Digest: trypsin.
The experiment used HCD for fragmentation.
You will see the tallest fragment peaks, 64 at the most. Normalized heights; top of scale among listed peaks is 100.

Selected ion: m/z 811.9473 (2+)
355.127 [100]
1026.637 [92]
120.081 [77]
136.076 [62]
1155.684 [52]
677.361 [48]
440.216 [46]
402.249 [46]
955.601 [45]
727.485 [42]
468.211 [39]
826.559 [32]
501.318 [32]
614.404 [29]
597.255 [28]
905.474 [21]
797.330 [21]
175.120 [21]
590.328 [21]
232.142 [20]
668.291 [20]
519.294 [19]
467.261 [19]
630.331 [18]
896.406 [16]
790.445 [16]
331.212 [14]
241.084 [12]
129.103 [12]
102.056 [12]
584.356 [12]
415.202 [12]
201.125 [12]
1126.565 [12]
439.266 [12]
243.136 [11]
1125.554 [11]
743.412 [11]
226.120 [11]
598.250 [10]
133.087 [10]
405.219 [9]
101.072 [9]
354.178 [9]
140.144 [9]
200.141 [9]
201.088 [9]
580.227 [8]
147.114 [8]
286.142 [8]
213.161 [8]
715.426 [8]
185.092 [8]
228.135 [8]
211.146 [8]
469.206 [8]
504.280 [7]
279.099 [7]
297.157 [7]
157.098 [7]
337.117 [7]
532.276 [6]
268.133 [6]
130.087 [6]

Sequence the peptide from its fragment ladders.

Precursor: m/z 811.9473; charge: 2+; neutral mass: 1621.880 Da.

The y ladder begins at 19.018 (water plus a proton) and is read from the C-terminus:
y1 175.120: +156.102 = R
y2 232.142: +57.022 = G
y3 331.212: +99.070 = V
y4 402.249: +71.037 = A
y5 501.318: +99.069 = V
y6 614.404: +113.086 = L/I
y7 727.485: +113.081 = L/I
y8 826.559: +99.074 = V
y9 955.601: +129.042 = E
y10 1026.637: +71.036 = A
y11 1155.684: +129.047 = E
From the end of the y ladder to the whole peptide (MH+): 467.20 = an unassigned stretch

Beginning at a proton (1.007), read the b ions from the N-terminus:
b2 241.084: +240.077 = a gap that could be C + H
b3 355.127: +114.043 = N
b4 468.211: +113.084 = L/I
b5 597.255: +129.044 = E
b6 668.291: +71.036 = A
b7 797.330: +129.039 = E
b8 896.406: +99.076 = V

Together the steps give [240.077]NLEAEVLLVAVGR, with each open stretch written as its mass. I and L are not distinguished.

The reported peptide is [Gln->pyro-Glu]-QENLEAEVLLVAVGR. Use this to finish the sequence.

The gap of 240.077 is [Gln->pyro-Glu]-QE, calculated 240.075.
Total: 1621.868 Da calculated, 1621.880 Da from the precursor.

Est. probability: 99%
Annotation: {"175.120": "y(1)", "232.142": "y(2)", "331.212": "y(3)", "402.249": "y(4)", "501.318": "y(5)", "614.404": "y(6)", "727.485": "y(7)", "826.559": "y(8)", "955.601": "y(9)", "1026.637": "y(10)", "1155.684": "y(11)", "241.084": "b(2)", "355.127": "b(3)", "468.211": "b(4)", "597.255": "b(5)", "668.291": "b(6)", "797.330": "b(7)", "896.406": "b(8)", "337.117": "b(3)-H2O", "580.227": "b(5)-NH3", "440.216": "a(4)", "129.103": "internal-VG-CO", "157.098": "internal-VG", "200.141": "internal-NL-CO", "201.088": "internal-EA", "213.161": "internal-VL", "228.135": "internal-NL", "243.136": "internal-LE", "101.072": "immonium Q", "102.056": "immonium E"}